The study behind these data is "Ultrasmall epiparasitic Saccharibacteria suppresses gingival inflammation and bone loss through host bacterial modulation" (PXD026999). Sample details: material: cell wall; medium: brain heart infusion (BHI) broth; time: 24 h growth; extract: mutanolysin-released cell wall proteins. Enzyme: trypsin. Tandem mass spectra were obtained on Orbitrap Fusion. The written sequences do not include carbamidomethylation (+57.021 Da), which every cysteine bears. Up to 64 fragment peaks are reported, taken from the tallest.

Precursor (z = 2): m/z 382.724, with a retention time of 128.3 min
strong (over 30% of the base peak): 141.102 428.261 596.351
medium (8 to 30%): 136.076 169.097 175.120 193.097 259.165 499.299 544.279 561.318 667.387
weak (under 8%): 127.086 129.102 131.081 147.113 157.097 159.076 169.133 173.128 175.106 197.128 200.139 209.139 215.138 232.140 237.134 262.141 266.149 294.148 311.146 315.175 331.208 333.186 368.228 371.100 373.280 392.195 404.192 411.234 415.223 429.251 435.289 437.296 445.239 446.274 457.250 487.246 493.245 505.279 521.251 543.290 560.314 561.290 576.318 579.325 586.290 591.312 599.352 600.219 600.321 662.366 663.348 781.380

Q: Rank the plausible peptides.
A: PAPAPVGR (0.99)

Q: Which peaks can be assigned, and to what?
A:
y6	596.351
y4	428.261
a2	141.102
y5	499.299
y7	667.387
b2	169.097
y1	175.120
y4-NH3	411.234
y2	232.140
int PV-CO	169.133
int VG-CO	129.102
y6-NH3	579.325
int PV	197.128
y3	331.208
int VG	157.097
b3	266.149